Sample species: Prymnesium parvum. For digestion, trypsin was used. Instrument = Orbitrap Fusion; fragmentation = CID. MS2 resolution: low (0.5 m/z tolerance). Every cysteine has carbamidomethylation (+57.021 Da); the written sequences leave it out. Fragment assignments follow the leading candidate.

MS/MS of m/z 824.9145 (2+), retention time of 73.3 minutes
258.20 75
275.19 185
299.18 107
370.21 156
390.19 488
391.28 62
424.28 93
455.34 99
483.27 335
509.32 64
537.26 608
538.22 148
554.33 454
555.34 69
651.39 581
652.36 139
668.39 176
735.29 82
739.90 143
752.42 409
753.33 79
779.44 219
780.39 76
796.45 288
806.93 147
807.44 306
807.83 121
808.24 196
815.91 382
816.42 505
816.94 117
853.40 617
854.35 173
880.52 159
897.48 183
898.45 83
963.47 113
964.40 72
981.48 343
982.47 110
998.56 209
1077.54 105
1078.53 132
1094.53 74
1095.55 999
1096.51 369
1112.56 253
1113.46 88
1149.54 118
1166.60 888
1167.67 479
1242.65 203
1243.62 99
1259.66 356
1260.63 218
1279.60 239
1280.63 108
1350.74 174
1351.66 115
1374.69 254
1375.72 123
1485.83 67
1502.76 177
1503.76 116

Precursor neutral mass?
The calculation (m/z − 1.00728) × 2 returns 1647.814 Da.

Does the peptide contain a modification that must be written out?
Nope.

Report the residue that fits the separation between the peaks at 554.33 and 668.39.
Gap 114.06: asparagine (N), residue mass 114.04.

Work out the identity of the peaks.
275.19	y2 +QK
390.19	y3 +D
537.26	y4 +F
651.39	y5 +N
752.42	y6 +T
853.40	y7 +T
981.48	y8 +Q
1095.55	y9 +N
1166.60	y10 +A
1279.60	y11 +L
1350.74	y12 +A
739.90	y13(2+) +Q
299.18	b3 +GLQ
370.21	b4 +A
483.27	b5 +L
554.33	b6 +A
668.39	b7 +N
796.45	b8 +Q
897.48	b9 +T
998.56	b10 +T
1112.56	b11 +N
1259.66	b12 +F
1374.69	b13 +D
1502.76	b14 +Q
258.20	y2-17
735.29	y6-17
963.47	y8-18
1077.54	y9-18
1078.53	y9-17
1149.54	y10-17
779.44	b8-17
880.52	b9-17
1094.53	b11-18
1242.65	b12-17
1485.83	b14-17
455.34	a5
815.91	precursor-18(2+)
391.28	y3 isotope
538.22	y4 isotope
555.34	b6 isotope
652.36	y5 isotope
753.33	y6 isotope
780.39	b8-17 isotope
854.35	y7 isotope
898.45	b9 isotope
982.47	y8 isotope
1096.51	y9 isotope
1113.46	b11 isotope
1167.67	y10 isotope
1243.62	b12-17 isotope
1260.63	b12 isotope
1280.63	y11 isotope
1351.66	y12 isotope
1375.72	b13 isotope
1503.76	b14 isotope

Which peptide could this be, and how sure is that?
GLQALANQTTNFDQK
ID confidence: 0.99